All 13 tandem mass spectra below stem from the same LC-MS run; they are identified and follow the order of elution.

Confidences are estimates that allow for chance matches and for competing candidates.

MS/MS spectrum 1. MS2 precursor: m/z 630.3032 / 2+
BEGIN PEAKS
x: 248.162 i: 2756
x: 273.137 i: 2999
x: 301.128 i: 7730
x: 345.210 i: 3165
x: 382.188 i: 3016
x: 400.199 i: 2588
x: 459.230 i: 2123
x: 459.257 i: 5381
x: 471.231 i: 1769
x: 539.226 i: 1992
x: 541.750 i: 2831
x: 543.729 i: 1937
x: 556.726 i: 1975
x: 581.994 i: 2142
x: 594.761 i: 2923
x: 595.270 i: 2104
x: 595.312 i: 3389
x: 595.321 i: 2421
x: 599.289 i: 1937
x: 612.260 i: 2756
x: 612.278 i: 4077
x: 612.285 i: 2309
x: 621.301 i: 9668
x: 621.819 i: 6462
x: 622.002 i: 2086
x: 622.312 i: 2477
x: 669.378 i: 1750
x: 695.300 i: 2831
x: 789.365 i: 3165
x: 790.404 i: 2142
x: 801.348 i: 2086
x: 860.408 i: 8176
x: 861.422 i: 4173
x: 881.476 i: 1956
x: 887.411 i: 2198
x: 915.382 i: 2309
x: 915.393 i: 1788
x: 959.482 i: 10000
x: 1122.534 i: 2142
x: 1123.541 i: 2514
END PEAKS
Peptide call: HYVANTDNPTK [confident]
Observed mass: 1258.592 Da
Peaks accounted for:
y2	248.162
y3	345.210
y4	459.257
y7	789.365
y8	860.408
y9	959.482
y10	1122.534
b2	301.128
b3	400.199
b4	471.231
b7	801.348
b8	915.393
b3-H2O	382.188
a2	273.137
p-H2O++	621.301
y10 isotope	1123.541

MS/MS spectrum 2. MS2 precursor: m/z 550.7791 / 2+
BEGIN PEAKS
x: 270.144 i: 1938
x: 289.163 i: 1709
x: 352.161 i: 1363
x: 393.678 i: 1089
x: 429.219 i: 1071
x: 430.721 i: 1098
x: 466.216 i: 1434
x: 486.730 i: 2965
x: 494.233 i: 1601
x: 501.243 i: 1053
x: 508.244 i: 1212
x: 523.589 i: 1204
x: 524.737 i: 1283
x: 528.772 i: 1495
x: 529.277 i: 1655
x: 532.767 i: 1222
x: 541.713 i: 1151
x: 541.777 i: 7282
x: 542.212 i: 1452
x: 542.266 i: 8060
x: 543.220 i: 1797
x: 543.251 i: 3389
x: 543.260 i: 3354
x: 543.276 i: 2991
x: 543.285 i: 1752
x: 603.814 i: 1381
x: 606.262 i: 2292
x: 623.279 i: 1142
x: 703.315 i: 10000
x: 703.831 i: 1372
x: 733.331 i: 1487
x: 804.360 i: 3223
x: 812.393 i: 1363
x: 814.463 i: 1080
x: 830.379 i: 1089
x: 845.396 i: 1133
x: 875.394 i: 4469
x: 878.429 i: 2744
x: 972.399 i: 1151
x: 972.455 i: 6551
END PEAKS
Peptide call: KPATPGMENR [confident]
Observed mass: 1099.544 Da
Peaks accounted for:
y2	289.163
y5	606.262
y6	703.315
y6++	352.161
y7	804.360
y8	875.394
y9	972.455
y9++	486.730
b8	812.393
y7-H2O++	393.678
p-H2O++	541.777
p-NH3++	542.266
int PAT	270.144

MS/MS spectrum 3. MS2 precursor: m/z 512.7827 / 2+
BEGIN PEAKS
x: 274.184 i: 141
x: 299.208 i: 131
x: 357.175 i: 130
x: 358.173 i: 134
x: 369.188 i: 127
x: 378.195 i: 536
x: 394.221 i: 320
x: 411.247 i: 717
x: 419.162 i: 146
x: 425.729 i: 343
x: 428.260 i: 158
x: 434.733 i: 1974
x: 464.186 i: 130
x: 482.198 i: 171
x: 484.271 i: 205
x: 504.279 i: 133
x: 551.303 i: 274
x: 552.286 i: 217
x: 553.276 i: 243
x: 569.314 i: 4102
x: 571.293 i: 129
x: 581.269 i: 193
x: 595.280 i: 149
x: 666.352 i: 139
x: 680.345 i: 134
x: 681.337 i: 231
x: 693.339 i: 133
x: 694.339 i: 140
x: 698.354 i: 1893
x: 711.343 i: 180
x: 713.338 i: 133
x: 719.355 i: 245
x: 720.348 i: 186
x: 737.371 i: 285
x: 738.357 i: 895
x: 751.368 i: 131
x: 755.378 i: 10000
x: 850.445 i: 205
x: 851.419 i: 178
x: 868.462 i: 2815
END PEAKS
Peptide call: GVIGEGTHVR [confident]
Observed mass: 1023.551 Da
Peaks accounted for:
y2	274.184
y3	411.247
y5	569.314
y6	698.354
y7	755.378
y7++	378.195
y8	868.462
y8++	434.733
y9++	484.271
b8	751.368
b9	850.445
b9++	425.729
y3-NH3	394.221
y5-H2O	551.303
y5-NH3	552.286
y6-H2O	680.345
y6-NH3	681.337
y7-H2O	737.371
y7-NH3	738.357
y7-H2O++	369.188
int IGEG	357.175

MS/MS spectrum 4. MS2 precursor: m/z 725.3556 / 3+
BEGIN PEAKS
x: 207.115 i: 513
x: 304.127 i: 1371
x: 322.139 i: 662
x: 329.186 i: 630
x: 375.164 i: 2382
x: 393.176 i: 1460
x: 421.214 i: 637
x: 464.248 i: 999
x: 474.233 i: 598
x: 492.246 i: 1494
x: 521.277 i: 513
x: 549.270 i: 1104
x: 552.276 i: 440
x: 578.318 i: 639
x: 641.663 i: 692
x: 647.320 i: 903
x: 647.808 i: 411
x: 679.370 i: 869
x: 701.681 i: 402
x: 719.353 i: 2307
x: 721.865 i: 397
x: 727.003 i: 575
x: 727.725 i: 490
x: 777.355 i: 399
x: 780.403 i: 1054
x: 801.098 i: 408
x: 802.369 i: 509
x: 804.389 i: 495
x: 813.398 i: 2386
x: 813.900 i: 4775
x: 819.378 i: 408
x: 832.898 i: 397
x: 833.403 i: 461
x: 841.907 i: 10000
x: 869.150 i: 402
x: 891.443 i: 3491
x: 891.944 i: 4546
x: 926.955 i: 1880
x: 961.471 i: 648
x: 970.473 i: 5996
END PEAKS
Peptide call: AYSAVGPSTSKDETTTTSSGVK [probable]
Observed mass: 2173.045 Da
Peaks accounted for:
y6	578.318
y7	679.370
y8	780.403
y16++	813.398
y17++	841.907
y18++	891.443
y19++	926.955
y20++	970.473
y20+++	647.320
b3	322.139
b4	393.176
b5	492.246
b6	549.270
y16-H2O++	804.389
y17-H2O++	832.898
y17-NH3++	833.403
y20-H2O++	961.471
b3-H2O	304.127
b4-H2O	375.164
b5-H2O	474.233
a2	207.115
a5	464.248
p-H2O+++	719.353
y18++ isotope	891.944

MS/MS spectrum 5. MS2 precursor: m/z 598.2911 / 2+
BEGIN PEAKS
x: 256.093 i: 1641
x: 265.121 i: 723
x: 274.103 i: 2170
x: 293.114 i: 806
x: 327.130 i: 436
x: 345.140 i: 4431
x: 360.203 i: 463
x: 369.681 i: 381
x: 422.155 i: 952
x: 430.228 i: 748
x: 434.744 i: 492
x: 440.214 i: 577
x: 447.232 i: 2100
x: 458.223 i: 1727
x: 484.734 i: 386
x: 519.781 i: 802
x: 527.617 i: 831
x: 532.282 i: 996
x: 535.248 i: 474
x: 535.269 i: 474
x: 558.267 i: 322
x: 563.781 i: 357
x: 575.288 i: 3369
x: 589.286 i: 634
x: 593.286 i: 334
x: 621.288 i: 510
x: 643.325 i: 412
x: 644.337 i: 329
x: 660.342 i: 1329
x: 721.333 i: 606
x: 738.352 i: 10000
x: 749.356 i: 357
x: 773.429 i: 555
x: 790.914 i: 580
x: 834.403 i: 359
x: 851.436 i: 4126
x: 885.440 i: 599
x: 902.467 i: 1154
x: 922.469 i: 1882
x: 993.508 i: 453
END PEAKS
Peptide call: DSAAIYQSQGR [confident]
Protein: GatB/YqeY domain-containing protein (RVH45_10390, A0AAE4LUK1)
Position in protein: 64-74
Observed mass: 1194.568 Da
Peaks accounted for:
y3	360.203
y4	447.232
y5	575.288
y6	738.352
y6++	369.681
y7	851.436
y8	922.469
y9	993.508
b3	274.103
b4	345.140
b5	458.223
b6	621.288
y5-NH3	558.267
y6-NH3	721.333
y7-NH3	834.403
b3-H2O	256.093
b4-H2O	327.130
b5-H2O	440.214
a5	430.228
p-H2O++	589.286

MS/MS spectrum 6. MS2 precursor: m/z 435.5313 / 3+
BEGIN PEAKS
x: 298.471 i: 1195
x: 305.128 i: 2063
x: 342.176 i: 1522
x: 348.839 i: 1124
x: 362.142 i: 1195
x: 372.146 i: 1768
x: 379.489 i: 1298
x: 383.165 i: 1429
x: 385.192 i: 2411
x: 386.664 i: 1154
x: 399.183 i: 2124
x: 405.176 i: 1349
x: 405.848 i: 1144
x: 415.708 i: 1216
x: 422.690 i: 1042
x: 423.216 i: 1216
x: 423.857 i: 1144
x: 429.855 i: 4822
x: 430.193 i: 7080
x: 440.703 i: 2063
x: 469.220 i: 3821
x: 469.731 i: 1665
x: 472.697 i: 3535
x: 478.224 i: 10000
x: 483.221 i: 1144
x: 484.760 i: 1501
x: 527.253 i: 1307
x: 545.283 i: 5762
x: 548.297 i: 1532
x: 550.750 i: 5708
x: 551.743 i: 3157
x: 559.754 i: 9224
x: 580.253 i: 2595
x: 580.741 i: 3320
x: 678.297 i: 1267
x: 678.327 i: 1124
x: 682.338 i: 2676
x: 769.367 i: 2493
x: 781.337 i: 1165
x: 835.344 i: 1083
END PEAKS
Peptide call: WYGESHGGFHK [confident]
Observed mass: 1303.572 Da
Peaks accounted for:
y5	545.283
y6	682.338
y7	769.367
y7++	385.192
y9++	478.224
y10++	559.754
y8-H2O++	440.703
y9-H2O++	469.220
y10-H2O++	550.750
p-NH3+++	429.855
p-NH3+++ isotope	430.193

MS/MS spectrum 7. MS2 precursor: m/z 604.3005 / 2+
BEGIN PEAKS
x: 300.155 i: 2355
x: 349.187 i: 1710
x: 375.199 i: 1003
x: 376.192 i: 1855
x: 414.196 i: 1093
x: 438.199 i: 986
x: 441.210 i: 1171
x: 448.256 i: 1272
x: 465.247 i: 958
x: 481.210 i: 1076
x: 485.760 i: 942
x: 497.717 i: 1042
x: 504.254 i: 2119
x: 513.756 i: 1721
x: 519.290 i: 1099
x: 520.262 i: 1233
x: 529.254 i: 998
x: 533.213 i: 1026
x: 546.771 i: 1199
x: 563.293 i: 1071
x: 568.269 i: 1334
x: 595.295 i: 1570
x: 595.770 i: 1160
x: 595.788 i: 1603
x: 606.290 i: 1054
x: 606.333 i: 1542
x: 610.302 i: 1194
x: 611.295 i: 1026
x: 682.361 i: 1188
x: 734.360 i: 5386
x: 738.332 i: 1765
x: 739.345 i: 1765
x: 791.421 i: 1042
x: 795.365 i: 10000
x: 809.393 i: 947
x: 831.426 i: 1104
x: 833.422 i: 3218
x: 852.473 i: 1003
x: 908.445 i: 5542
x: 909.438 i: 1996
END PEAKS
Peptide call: EAVLGEYAGGNK [probable]
Observed mass: 1206.586 Da
Peaks accounted for:
y4	375.199
y7	738.332
y8	795.365
y9	908.445
y10++	504.254
b3	300.155
p-H2O++	595.295
p-NH3++	595.788

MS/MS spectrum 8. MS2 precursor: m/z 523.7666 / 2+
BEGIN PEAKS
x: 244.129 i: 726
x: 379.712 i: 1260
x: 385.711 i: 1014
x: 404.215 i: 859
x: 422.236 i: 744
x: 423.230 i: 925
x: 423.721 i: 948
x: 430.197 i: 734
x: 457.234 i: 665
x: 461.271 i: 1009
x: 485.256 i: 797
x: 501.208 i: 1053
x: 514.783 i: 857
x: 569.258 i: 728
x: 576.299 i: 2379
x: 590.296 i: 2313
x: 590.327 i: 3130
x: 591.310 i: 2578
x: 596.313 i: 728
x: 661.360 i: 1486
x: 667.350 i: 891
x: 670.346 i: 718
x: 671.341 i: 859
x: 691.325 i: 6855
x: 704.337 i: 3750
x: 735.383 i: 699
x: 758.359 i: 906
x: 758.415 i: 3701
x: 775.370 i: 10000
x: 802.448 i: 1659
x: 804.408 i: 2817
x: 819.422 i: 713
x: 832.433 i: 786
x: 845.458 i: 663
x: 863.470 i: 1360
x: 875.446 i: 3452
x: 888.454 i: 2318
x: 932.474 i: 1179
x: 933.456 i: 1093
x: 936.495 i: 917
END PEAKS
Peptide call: SAIANWEQK [confident]
Protein: Large ribosomal subunit protein uL22 (rplV, A0A076IZ53)
Position in protein: 70-78
Observed mass: 1045.519 Da
Peaks accounted for:
y3	404.215
y4	590.296
y5	704.337
y6	775.370
y7	888.454
b5	457.234
y6-NH3	758.359
int ANWE	501.208
Probable co-eluting peptide: GLALDDATAAK (2+), giving y5 461.271, y6 576.299, y7 691.325, y8 804.408, y9 875.446

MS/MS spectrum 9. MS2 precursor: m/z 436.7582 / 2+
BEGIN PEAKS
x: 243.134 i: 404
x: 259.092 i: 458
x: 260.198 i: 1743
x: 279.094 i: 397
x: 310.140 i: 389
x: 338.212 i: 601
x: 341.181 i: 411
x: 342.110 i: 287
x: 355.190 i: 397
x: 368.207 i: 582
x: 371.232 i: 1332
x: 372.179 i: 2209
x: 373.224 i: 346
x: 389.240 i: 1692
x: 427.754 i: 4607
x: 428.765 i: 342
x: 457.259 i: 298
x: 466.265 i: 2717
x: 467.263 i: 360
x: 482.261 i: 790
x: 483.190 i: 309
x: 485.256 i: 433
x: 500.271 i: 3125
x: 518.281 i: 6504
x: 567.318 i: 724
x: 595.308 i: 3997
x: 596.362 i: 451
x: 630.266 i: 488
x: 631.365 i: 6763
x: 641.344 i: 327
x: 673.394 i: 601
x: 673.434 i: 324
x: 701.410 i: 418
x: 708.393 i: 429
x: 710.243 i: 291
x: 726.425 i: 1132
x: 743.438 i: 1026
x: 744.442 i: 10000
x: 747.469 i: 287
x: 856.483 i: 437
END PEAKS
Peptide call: QLIEELK [probable] or QIIEELK [unlikely]
Leucine and isoleucine cannot be told apart here.
Observed mass: 871.502 Da
Peaks accounted for, assuming the first:
y2	260.198
y3	389.240
y4	518.281
y5	631.365
y6	744.442
y3-H2O	371.232
y4-H2O	500.271
b3-NH3	338.212
b4-H2O	466.265
b5-H2O	595.308
b6-H2O	708.393
p-H2O++	427.754
int IE	243.134
int EE	259.092
int IEE	372.179

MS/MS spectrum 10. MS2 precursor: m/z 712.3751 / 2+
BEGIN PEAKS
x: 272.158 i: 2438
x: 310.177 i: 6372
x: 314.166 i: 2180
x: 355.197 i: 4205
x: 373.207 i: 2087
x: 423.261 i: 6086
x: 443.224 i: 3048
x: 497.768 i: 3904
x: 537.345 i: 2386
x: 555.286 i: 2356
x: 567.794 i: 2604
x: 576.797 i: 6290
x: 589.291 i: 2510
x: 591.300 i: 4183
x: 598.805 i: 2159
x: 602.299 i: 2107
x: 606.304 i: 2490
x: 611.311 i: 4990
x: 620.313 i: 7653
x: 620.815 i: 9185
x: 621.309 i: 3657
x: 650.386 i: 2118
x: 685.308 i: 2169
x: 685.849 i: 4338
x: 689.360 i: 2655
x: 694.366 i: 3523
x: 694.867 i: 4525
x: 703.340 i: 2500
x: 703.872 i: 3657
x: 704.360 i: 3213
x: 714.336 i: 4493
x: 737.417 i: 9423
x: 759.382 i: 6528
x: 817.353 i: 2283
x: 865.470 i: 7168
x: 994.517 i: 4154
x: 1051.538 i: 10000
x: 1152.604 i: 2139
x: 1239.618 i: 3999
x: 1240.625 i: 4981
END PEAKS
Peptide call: AISTGEQSNLLYK [confident]
Observed mass: 1422.736 Da
Peaks accounted for:
y2	310.177
y3	423.261
y5	650.386
y6	737.417
y7	865.470
y8	994.517
y8++	497.768
y9	1051.538
y10++	576.797
y11	1239.618
y11++	620.313
b3	272.158
b4	373.207
y10-H2O++	567.794
y11-H2O++	611.311
b4-H2O	355.197
int QSNL	443.224
y11++ isotope	620.815
y11 isotope	1240.625

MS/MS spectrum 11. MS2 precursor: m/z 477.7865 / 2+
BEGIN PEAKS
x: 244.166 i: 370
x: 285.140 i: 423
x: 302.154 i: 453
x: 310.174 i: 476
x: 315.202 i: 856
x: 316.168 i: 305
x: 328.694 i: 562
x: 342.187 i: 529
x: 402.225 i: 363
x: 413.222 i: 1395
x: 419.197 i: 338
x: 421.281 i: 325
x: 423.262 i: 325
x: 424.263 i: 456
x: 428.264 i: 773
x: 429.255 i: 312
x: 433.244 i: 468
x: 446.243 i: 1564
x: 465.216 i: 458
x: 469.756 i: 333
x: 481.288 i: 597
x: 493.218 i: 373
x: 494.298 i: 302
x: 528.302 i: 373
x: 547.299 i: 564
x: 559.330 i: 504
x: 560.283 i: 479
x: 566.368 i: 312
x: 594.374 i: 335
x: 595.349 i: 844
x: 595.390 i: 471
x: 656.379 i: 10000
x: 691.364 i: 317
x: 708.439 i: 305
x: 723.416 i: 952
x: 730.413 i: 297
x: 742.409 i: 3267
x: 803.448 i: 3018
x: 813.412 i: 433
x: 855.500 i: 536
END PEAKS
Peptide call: VIFTAIYK [confident]
Protein: dTDP-4-dehydrorhamnose reductase (rfbD, A0A076IS79)
Position in protein: 194-201
Observed mass: 953.558 Da
Peaks accounted for:
y2	310.174
y3	423.262
y4	494.298
y5	595.349
y6	742.409
y7	855.500

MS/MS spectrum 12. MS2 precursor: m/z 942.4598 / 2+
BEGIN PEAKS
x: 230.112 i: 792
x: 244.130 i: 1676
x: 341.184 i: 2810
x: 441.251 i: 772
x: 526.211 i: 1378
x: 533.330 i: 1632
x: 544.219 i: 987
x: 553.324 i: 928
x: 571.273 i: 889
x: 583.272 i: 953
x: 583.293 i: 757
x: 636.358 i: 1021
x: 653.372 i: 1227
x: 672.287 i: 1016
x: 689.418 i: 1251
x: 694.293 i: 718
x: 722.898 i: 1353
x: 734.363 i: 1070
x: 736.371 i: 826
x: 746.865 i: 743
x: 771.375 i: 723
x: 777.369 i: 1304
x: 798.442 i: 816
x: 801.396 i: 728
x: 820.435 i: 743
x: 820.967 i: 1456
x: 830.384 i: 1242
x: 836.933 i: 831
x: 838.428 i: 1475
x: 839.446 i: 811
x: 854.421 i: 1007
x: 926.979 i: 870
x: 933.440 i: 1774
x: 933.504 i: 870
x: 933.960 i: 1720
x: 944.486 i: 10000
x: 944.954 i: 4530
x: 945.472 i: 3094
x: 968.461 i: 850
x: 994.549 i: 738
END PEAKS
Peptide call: EGDLEQAM[Oxidation]AAYGVVTSVK [probable]
Observed mass: 1882.905 Da
Peaks accounted for:
y5	533.330
y7	689.418
y10	994.549
b5	544.219
b6	672.287
b5-H2O	526.211
p-H2O++	933.440
p-NH3++	933.960

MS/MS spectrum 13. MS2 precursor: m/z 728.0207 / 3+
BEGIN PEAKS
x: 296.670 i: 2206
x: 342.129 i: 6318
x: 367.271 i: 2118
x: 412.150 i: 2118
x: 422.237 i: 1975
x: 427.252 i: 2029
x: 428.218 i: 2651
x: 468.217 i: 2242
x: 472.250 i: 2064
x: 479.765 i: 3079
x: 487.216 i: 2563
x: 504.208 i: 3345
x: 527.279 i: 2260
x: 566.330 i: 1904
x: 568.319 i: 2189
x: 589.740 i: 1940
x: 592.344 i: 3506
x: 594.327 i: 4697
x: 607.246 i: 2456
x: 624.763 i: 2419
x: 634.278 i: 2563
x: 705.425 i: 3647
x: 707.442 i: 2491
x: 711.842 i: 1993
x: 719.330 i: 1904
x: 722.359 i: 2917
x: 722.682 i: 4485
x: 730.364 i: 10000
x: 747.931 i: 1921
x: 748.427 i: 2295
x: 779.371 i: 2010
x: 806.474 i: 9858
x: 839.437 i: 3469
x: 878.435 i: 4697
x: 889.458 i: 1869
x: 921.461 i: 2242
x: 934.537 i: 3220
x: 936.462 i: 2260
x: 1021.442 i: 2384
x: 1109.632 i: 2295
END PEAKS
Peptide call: DPEYWKDENAQTIINAFK [probable]
Observed mass: 2181.040 Da
Peaks accounted for:
y5	592.344
y6	705.425
y7	806.474
y8	934.537
y14++	839.437
b3	342.129
b10++	624.763
int KDEN	487.216

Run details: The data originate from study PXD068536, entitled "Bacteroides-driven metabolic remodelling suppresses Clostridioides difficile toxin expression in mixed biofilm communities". Species of origin: Phocaeicola dorei CL02T00C15. Biofilms in SAB+ medium under anaerobic conditions; tryptic digestion; label-free nanoLC (C18 PepSep) coupled to timsTOF Pro in DDA-PASEF mode. The sample: strain: CL02T00C15; medium: SAB+ broth. The protease here was trypsin. Data acquired on timsTOF Pro.